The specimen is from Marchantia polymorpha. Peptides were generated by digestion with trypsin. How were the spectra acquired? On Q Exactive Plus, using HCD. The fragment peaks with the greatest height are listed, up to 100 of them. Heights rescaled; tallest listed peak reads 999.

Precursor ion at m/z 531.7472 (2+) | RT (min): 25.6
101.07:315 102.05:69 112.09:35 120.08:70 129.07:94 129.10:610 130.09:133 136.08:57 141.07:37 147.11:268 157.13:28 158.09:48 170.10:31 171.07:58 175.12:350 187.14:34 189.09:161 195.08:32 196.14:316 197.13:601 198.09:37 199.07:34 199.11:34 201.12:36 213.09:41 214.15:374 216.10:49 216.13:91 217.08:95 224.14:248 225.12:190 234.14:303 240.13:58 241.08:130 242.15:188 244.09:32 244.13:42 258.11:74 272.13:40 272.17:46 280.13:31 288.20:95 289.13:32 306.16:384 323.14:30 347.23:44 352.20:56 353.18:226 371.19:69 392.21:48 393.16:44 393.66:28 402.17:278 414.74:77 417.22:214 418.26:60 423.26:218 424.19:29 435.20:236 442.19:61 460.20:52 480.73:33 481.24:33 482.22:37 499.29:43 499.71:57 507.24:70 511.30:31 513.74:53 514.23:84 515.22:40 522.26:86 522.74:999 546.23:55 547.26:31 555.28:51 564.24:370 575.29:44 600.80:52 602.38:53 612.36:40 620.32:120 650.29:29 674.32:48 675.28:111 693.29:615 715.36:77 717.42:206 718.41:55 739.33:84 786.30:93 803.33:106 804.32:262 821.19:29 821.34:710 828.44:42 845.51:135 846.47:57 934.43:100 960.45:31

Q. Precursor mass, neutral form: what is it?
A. (m/z − 1.00728) × 2 = 1061.480 Da.

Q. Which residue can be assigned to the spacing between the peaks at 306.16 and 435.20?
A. A residue mass of 129.04, that of glutamate (E), matches the observed gap of 129.04.

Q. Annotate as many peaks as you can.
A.
* 101.07 = a(1)
* 102.05 = E immonium
* 112.09 = R-NH3 immonium
* 158.09 = y(1)-NH3
* 175.12 = y(1)
* 214.15 = a(2)
* 224.14 = b(2)-H2O
* 225.12 = b(2)-NH3
* 242.15 = b(2)
* 258.11 = internal QE
* 289.13 = y(2)-NH3
* 306.16 = y(2)
* 352.20 = b(3)-H2O
* 353.18 = b(3)-NH3
* 371.19 = internal LQE
* 402.17 = y(6)-H2O²⁺
* 435.20 = y(3)
* 481.24 = b(4)-H2O
* 482.22 = b(4)-NH3
* 522.74 = prec-H2O²⁺
* 546.23 = y(4)-H2O
* 564.24 = y(4)
* 675.28 = y(5)-H2O
* 693.29 = y(5)
* 739.33 = b(6)-H2O
* 803.33 = y(6)-H2O
* 804.32 = y(6)-NH3
* 821.34 = y(6)
* 934.43 = y(7)

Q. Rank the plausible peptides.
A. QLQEEEMR (prob. 0.99)

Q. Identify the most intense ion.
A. m/z 522.74: prec-H2O²⁺, the whole peptide after loss of water.

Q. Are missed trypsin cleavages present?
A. Zero.

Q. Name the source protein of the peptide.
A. Cwf15/Cwc15 cell cycle control protein (AXG93_2964s1190, A0A176VKH4), residues 158 to 165.